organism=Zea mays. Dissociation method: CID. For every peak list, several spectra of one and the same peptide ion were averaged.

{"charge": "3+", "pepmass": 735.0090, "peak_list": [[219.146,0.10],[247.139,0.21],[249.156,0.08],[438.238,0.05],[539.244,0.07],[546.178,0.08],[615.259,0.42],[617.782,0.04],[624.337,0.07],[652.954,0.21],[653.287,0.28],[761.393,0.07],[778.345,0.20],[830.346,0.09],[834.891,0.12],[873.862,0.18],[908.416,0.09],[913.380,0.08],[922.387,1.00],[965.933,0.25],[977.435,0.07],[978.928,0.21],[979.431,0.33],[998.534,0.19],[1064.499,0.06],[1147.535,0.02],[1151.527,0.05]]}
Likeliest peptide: FVLPSMDDFSSTDHSVHGPK - 0.90
Bond coverage: 9 of 19
Stretches of unproven order: F1-V2, M6-F9, S11-D13, S15-V16, H17-K20
Fragment ions: 438.238 = y4+, 624.337 = y6+, 761.393 = y7+, 1064.499 = y10+, 1151.527 = y11+, 830.346 = y15++, 873.862 = y16++, 922.387 = y17++, 615.259 = y17+++, 978.928 = y18++, 652.954 = y18+++, 247.139 = b2+, 913.380 = y17-H2O++, 219.146 = a2+, 546.178 = internal PSMDD, 653.287 = y18+++ 13C, 979.431 = y18++ 13C